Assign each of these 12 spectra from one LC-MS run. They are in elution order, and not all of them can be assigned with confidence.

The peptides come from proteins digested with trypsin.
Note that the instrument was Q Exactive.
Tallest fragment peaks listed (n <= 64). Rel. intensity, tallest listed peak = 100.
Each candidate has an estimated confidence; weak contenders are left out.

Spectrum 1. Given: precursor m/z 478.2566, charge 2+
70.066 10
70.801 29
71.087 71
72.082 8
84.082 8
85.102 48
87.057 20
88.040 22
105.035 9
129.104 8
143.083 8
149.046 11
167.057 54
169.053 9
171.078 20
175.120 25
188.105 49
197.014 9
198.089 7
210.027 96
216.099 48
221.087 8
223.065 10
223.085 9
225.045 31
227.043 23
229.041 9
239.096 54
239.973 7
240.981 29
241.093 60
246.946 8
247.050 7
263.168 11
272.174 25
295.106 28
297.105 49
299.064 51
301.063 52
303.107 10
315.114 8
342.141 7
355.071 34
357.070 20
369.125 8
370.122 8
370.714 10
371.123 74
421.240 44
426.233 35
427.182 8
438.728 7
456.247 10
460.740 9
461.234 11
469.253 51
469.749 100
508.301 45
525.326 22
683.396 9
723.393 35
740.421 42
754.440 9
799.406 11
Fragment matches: 175.120 (y1+ +R), 272.174 (y2+ +P), 525.326 (y4+ +PR), 263.168 (y4++), 683.396 (y6+ +SA), 740.421 (y7+ +G), 370.714 (y7++), 421.240 (y8++ +T), 216.099 (b2+ +NT), 508.301 (y4-NH3+), 723.393 (y7-NH3+), 198.089 (b2-H2O+), 342.141 (b4-H2O+), 87.057 (a1+), 188.105 (a2+), 469.253 (prec-H2O++), 469.749 (prec-NH3++), 70.066 (imm. P)
Top candidate: NTGSAPRPR (prob. 0.99)
Elemental formula: C38H66N16O13
Backbone bonds with an ion: 6 of 8
Neutral mass: 954.499 Da

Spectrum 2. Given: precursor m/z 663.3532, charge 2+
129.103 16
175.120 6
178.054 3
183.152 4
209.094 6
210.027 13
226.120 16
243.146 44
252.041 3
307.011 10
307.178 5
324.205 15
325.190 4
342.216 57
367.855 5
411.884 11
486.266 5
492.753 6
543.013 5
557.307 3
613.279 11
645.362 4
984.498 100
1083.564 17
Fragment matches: 486.266 (y4+), 557.307 (y5+ +A), 984.498 (y9+), 492.753 (y9++), 1083.564 (y10+ +V), 243.146 (b2+ +NK), 342.216 (b3+ +V), 129.103 (y1-H2O+), 226.120 (b2-NH3+), 324.205 (b3-H2O+), 325.190 (b3-NH3+), 613.279 (PAMQAN internal)
Top candidate: NKVPAMQANPQK (prob. 0.90)
Elemental formula: C56H96N18O17S
Backbone bonds with an ion: 4 of 11
Neutral mass: 1324.692 Da

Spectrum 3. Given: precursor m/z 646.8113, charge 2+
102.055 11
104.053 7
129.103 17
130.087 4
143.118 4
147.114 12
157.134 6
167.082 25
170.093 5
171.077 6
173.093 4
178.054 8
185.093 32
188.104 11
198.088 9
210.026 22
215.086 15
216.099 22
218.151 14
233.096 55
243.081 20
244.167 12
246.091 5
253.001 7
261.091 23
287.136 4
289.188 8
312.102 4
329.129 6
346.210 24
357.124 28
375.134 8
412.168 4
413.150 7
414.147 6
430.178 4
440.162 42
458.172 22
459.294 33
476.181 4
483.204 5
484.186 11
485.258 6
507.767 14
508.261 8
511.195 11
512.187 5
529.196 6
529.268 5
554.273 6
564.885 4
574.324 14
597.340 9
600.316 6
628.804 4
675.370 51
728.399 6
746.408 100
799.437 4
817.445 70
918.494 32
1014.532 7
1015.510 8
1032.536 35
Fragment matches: 147.114 (y1+ +K), 218.151 (y2+ +A), 289.188 (y3+ +A), 346.210 (y4+ +G), 459.294 (y5+ +L), 574.324 (y6+ +D), 675.370 (y7+ +T), 746.408 (y8+ +A), 817.445 (y9+ +A), 918.494 (y10+ +T), 1032.536 (y11+ +N), 261.091 (b2+ +EM), 375.134 (b3+ +N), 476.181 (b4+ +T), 129.103 (y1-H2O+), 130.087 (y1-NH3+), 728.399 (y8-H2O+), 799.437 (y9-H2O+), 1014.532 (y11-H2O+), 1015.510 (y11-NH3+), 507.767 (y11-H2O++), 508.261 (y11-NH3++), 243.081 (b2-H2O+), 357.124 (b3-H2O+), 458.172 (b4-H2O+), 102.055 (a1+), 233.096 (a2+), 173.093 (TA internal), 188.104 (NT-CO internal), 198.088 (NT-H2O internal), 216.099 (NT internal), 246.091 (MN internal), 287.136 (NTA internal), 104.053 (imm. M)
Top candidate: EMNTAATDLGAAK (prob. 0.99)
Elemental formula: C52H89N15O21S
Backbone bonds with an ion: 11 of 12
Neutral mass: 1291.608 Da

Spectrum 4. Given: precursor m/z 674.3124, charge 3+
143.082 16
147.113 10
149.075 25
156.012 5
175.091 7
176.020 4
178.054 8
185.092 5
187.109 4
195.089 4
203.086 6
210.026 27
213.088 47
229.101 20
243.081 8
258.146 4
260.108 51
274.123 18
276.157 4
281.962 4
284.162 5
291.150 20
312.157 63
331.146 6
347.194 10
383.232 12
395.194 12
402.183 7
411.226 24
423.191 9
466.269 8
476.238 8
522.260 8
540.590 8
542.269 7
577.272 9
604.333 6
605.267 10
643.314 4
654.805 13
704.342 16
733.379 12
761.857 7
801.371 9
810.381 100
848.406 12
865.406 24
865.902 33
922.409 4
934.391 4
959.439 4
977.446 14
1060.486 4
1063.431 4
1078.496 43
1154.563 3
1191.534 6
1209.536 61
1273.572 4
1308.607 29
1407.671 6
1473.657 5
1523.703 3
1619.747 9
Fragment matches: 147.113 (y1+ +K), 276.157 (y2+ +E), 347.194 (y3+ +A), 476.238 (y4+ +E), 604.333 (y5+ +K), 733.379 (y6+ +E), 848.406 (y7+ +D), 977.446 (y8+ +E), 1078.496 (y9+ +T), 1209.536 (y10+ +M), 605.267 (y10++), 1308.607 (y11+ +V), 654.805 (y11++), 1407.671 (y12+ +V), 704.342 (y12++), 761.857 (y13++ +D), 1619.747 (y14+ +P), 810.381 (y14++), 143.082 (b2+ +AA), 274.123 (b3+ +M), 402.183 (b4+ +Q), 258.146 (y2-H2O+), 959.439 (y8-H2O+), 1060.486 (y9-H2O+), 1191.534 (y10-H2O+), 801.371 (y14-H2O++), 865.406 (y15-H2O++), 865.902 (y15-NH3++), 175.091 (AM-CO internal), 185.092 (PD-CO internal), 203.086 (AM internal), 213.088 (PD internal), 260.108 (MQ internal), 312.157 (PDV internal), 331.146 (AMQ internal), 411.226 (PDVV internal), 542.269 (PDVVM internal), 643.314 (PDVVMT internal)
Top candidate: AAMQPDVVMTEDEKEAEK (prob. 0.99)
Elemental formula: C83H137N21O33S2
Backbone bonds with an ion: 16 of 17
Neutral mass: 2019.915 Da

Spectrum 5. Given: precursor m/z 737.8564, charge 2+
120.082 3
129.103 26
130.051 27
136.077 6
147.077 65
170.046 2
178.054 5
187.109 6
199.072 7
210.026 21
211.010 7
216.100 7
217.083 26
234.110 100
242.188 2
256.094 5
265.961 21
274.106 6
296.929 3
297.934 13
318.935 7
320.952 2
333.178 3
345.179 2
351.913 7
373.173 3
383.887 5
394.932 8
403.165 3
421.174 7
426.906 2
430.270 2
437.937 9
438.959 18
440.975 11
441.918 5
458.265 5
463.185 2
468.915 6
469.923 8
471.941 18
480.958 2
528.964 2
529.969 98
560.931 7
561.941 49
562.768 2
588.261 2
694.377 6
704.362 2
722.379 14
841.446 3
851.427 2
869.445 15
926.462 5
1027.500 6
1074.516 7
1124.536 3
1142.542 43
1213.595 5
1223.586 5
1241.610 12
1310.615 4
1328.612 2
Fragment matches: 147.077 (y1+ +Q), 234.110 (y2+ +S), 333.178 (y3+ +V), 242.188 (b2+ +KI), 458.265 (b4+ +SE), 722.379 (b6+ +TY), 869.445 (b7+ +F), 926.462 (b8+ +G), 1142.542 (b10+ +TD), 1241.610 (b11+ +V), 130.051 (y1-NH3+), 216.100 (y2-H2O+), 217.083 (y2-NH3+), 588.261 (y6-H2O+), 704.362 (b6-H2O+), 851.427 (b7-H2O+), 1124.536 (b10-H2O+), 562.768 (b10-H2O++), 1223.586 (b11-H2O+), 1310.615 (b12-H2O+), 430.270 (a4+), 694.377 (a6+), 841.446 (a7+), 187.109 (VS internal), 256.094 (GTD-H2O internal), 274.106 (GTD internal), 373.173 (GTDV internal), 421.174 (FGTD internal), 120.082 (imm. F), 136.077 (imm. Y)
Top candidate: KISETYFGTDVSQ (prob. 0.99)
Elemental formula: C65H99N15O24
Backbone bonds with an ion: 8 of 12
Neutral mass: 1473.698 Da

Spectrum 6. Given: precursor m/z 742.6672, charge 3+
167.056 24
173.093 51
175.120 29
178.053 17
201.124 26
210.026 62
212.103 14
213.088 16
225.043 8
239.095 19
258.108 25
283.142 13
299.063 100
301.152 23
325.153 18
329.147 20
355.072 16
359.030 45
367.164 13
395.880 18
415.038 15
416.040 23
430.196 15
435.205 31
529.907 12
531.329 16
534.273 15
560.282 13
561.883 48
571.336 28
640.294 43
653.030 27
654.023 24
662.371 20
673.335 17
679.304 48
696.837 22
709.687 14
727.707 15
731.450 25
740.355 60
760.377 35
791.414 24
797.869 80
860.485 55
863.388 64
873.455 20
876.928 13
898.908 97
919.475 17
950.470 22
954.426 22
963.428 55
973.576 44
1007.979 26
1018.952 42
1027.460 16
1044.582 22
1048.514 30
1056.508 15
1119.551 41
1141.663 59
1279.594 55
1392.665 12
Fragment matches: 175.120 (y1+ +R), 435.205 (y3+ +ME), 534.273 (y4+ +V), 662.371 (y5+ +K), 791.414 (y6+ +E), 919.475 (y7+ +Q), 1048.514 (y8+ +E), 1119.551 (y9+ +A), 560.282 (y9++), 1279.594 (y10+ +C(cam)), 640.294 (y10++), 1392.665 (y11+ +L), 696.837 (y11++), 740.355 (y12++ +S), 797.869 (y13++ +D), 863.388 (y14++ +M), 898.908 (y15++ +A), 963.428 (y16++ +E), 1027.460 (y17++ +Q), 173.093 (b2+ +TA), 301.152 (b3+ +Q), 430.196 (b4+ +E), 954.426 (y16-H2O++), 1018.952 (y17-NH3++), 283.142 (b3-H2O+), 201.124 (SL internal), 258.108 (QE internal), 329.147 (AQE internal)
Top candidate: TAQEAMDSLC(cam)AEQEKVMER (prob. 0.99)
Elemental formula: C88H148N26O35S3
Backbone bonds with an ion: 16 of 18
Neutral mass: 2224.980 Da

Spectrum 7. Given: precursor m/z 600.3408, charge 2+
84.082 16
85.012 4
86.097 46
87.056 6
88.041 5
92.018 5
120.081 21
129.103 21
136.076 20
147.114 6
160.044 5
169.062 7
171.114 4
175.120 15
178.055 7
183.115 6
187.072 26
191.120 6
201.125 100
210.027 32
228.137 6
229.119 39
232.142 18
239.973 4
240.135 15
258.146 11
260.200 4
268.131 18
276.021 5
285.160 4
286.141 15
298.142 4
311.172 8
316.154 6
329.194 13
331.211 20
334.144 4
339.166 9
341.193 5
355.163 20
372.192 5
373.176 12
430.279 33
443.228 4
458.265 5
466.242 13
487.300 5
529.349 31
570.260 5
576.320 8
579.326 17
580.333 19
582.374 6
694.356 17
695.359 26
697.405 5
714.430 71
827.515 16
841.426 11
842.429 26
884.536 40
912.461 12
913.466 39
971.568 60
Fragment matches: 175.120 (y1+ +R), 232.142 (y2+ +G), 331.211 (y3+ +V), 430.279 (y4+ +V), 529.349 (y5+ +V), 714.430 (y7+ +NA), 827.515 (y8+ +L), 884.536 (y9+ +G), 971.568 (y10+ +S), 229.119 (b2+ +DL), 316.154 (b3+ +S), 373.176 (b4+ +G), 697.405 (y7-NH3+), 298.142 (b3-H2O+), 355.163 (b4-H2O+), 88.041 (a1+), 201.125 (a2+), 171.114 (GL internal), 228.137 (LN internal), 240.135 (LSG-H2O internal), 258.146 (LSG internal), 285.160 (GLN internal), 372.192 (SGLN internal), 86.097 (imm. L/I), 87.056 (imm. N)
Top candidate: DLSGLNAVVVGR (prob. 0.99)
Elemental formula: C51H90N16O17
Backbone bonds with an ion: 9 of 11
Neutral mass: 1198.667 Da
Probable co-eluting peptide: EGVAFDIGAYR/2 at m/z 599.30, with 187.072 (b2+), 286.141 (b3+), 466.242 (y4+), 579.326 (y5+), 694.356 (y6+), 841.426 (y7+), 912.461 (y8+)

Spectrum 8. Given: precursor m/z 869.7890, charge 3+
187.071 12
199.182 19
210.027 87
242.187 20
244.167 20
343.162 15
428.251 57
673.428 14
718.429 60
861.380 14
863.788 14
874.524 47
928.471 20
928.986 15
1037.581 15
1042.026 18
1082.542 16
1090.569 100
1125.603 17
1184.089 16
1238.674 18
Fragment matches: 673.428 (y7+), 928.471 (y20++), 1042.026 (y23++ +GAV), 1090.569 (y24++ +P), 242.187 (b2+ +LK), 428.251 (b4+ +AD), 863.788 (prec-H2O+++), 187.071 (AD internal)
Top candidate: LKADPGAVSWGGGSAGGTDHITAGLIAK (prob. 0.60)
Neutral mass: 2606.345 Da

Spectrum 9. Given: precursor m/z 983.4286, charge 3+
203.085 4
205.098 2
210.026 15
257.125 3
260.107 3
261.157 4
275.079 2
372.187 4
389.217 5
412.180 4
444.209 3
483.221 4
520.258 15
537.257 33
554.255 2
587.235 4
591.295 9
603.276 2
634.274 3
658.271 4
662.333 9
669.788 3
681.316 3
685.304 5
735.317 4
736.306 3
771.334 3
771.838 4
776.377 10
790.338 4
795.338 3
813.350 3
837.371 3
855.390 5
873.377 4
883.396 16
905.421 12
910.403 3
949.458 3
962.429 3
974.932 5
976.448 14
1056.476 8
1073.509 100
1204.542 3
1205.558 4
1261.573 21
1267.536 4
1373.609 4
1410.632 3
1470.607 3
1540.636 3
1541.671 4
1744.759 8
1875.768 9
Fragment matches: 261.157 (y2+ +NK), 389.217 (y3+ +Q), 520.258 (y4+ +M), 591.295 (y5+ +A), 662.333 (y6+ +A), 776.377 (y7+ +N), 905.421 (y8+ +E), 976.448 (y9+ +A), 1073.509 (y10+ +P), 537.257 (y10++), 1204.542 (y11+ +M), 1261.573 (y12+ +G), 1373.609 (y25++), 203.085 (b2+ +AM), 260.107 (b3+ +G), 883.396 (b8+), 735.317 (b13++), 1744.759 (b16+ +AFG), 1875.768 (b17+ +M), 372.187 (y3-NH3+), 444.209 (y8-H2O++), 1056.476 (y10-NH3+), 910.403 (y17-H2O++), 962.429 (b9-H2O+), 205.098 (FG internal), 257.125 (NAA internal), 483.221 (PAENA internal), 587.235 (PMGWD internal), 658.271 (PMGWDA internal)
Top candidate: AMGC(cam)NVLHPMGWDAFGMPAENAAMQNK (prob. 0.99)
Elemental formula: C125H190N36O37S5
Backbone bonds with an ion: 15 of 26
Neutral mass: 2947.264 Da

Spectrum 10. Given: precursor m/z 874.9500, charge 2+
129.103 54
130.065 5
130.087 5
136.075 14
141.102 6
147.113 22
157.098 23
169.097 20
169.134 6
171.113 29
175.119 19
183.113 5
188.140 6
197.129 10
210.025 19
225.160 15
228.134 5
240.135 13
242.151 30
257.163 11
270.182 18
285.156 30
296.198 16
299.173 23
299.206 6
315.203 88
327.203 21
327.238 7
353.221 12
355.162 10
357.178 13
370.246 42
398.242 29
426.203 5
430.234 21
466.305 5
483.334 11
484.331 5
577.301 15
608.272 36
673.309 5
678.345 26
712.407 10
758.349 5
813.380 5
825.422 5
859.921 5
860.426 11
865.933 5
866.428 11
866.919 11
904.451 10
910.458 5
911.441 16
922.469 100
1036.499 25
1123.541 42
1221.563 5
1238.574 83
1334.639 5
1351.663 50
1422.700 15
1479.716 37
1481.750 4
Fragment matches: 147.113 (y1+ +K), 315.203 (y3+ +PA), 430.234 (y4+ +D), 577.301 (y5+ +F), 678.345 (y6+ +T), 825.422 (y7+ +F), 922.469 (y8+ +P), 1123.541 (y10+ +SN), 1238.574 (y11+ +D), 1351.663 (y12+ +L), 1422.700 (y13+ +A), 1479.716 (y14+ +G), 157.098 (b2+ +GV), 270.182 (b3+ +L), 327.203 (b4+ +G), 398.242 (b5+ +A), 130.087 (y1-NH3+), 904.451 (y8-H2O+), 1334.639 (y12-NH3+), 129.103 (a2+), 370.246 (a5+), 866.428 (prec-NH3++), 141.102 (PA-CO internal), 169.097 (PA internal), 171.113 (LG internal), 242.151 (LGA internal), 357.178 (GALD internal), 608.272 (PFTFD internal)
Top candidate: GVLGALDSNPFTFDPAK (prob. 0.99)
Elemental formula: C80H121N19O25
Backbone bonds with an ion: 13 of 16
Neutral mass: 1747.885 Da

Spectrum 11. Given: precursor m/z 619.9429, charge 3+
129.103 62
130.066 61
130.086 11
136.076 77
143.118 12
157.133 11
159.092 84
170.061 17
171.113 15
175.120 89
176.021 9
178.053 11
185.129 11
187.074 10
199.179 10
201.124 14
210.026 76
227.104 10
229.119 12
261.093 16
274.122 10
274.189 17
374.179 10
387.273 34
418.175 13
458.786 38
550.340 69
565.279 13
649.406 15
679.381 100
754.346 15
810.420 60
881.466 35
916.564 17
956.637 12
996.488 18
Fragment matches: 175.120 (y1+ +R), 274.189 (y2+ +V), 387.273 (y3+ +L), 550.340 (y4+ +Y), 679.381 (y5+ +E), 810.420 (y6+ +M), 881.466 (y7+ +A), 996.488 (y8+ +D), 143.118 (LG-CO internal), 171.113 (LG internal), 187.074 (DA internal), 261.093 (ME internal), 136.076 (imm. Y), 159.092 (imm. W)
Top candidate: GSDWLGDMDAMEYLVR (prob. 0.99)
Elemental formula: C80H120N20O27S2
Backbone bonds with an ion: 8 of 15
Neutral mass: 1856.807 Da

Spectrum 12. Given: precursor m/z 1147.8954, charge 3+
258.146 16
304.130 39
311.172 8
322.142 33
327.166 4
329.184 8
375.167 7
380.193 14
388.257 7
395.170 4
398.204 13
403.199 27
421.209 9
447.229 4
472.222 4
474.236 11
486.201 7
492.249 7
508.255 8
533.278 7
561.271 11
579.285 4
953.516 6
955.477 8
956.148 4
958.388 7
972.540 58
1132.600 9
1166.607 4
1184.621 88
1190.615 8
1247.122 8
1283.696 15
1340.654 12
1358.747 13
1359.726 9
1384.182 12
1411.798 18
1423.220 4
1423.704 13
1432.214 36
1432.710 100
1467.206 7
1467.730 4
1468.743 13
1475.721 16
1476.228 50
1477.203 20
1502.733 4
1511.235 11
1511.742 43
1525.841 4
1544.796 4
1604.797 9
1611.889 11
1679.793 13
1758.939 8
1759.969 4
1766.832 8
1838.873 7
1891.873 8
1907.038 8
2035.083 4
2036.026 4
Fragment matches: 388.257 (y3+ +LQK), 972.540 (y9+), 1184.621 (y11+ +PD), 1283.696 (y12+ +V), 1411.798 (y13+ +K), 1611.889 (y15+ +SI), 1758.939 (y16+ +F), 953.516 (y17++ +F), 2035.083 (y18+ +E), 1247.122 (y22++), 1432.214 (y25++ +PSW), 1475.721 (y26++ +S), 1511.235 (y27++ +A), 322.142 (b3+ +AYS), 421.209 (b4+ +V), 492.249 (b5+ +A), 579.285 (b6+ +S), 258.146 (y2-NH3+), 1166.607 (y11-H2O+), 1423.220 (y25-H2O++), 1423.704 (y25-NH3++), 1467.206 (y26-NH3++), 1502.733 (y27-NH3++), 304.130 (b3-H2O+), 403.199 (b4-H2O+), 474.236 (b5-H2O+), 561.271 (b6-H2O+), 486.201 (PSWD internal), 1432.710 (y25++ iso1), 1476.228 (y26++ iso1)
Top candidate: AYSVASPSWDDEVEFFSIKVPDGPLTSELQK (prob. 0.90)
Elemental formula: C157H233N35O52
Backbone bonds with an ion: 14 of 30
Neutral mass: 3440.664 Da